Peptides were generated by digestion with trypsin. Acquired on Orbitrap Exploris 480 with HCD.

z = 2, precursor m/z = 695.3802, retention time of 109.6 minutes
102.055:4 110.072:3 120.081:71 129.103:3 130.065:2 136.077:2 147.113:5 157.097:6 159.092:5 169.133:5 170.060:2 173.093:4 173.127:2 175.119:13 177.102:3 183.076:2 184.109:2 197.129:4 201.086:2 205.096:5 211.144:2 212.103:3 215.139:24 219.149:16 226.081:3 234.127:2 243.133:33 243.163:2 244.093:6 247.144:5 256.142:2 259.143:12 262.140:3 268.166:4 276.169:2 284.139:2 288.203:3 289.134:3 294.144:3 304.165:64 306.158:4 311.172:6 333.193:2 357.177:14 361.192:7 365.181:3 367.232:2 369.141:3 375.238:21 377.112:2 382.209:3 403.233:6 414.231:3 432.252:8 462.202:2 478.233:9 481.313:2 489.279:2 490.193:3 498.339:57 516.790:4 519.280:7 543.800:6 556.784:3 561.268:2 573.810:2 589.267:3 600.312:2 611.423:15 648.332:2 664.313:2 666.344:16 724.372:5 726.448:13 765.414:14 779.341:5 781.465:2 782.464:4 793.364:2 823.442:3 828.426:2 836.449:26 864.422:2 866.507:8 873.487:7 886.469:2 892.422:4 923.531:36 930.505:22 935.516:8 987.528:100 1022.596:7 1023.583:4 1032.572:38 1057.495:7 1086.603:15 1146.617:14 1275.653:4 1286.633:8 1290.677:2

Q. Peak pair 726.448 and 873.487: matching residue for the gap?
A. For a gap of 147.039, the match is methionine (M) with oxidation, with residue mass 147.035.

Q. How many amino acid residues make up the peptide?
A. 13 residues long.

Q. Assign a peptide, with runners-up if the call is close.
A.
- VGFVGGM(+15.99)DIPLIR, probability 99%

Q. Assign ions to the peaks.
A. 120.08 immonium F; 129.10 a2; 157.10 b2; 175.12 y1; 177.10 internal-GF-CO; 205.10 internal-GF; 211.14 internal-IP; 219.15 internal-FV-CO; 247.14 internal-FV; 276.17 a3; 288.20 y2; 304.17 b3; 375.24 a4; 377.11 internal-GGM(+15.99)D; 403.23 b4; 481.31 y4-NH3; 498.34 y4; 543.80 y10²⁺; 600.31 b7-CH4SO; 611.42 y5; 664.31 b7; 726.45 y6; 779.34 b8; 828.43 b9-CH4SO; 864.42 a9; 866.51 y8-CH4SO; 873.49 y7; 892.42 b9; 923.53 y9-CH4SO; 930.51 y8; 987.53 y9; 1022.60 y10-CH4SO; 1086.60 y10; 1290.68 y12
Probably co-isolated: IENPVAVFSGLDK (2+), giving 147.11 y1; 243.13 b2; 262.14 y2; 357.18 b3; 519.28 y5; 666.34 y6; 765.41 y7; 836.45 y8; 935.52 y9; 1032.57 y10; 1146.62 y11; 1275.65 y12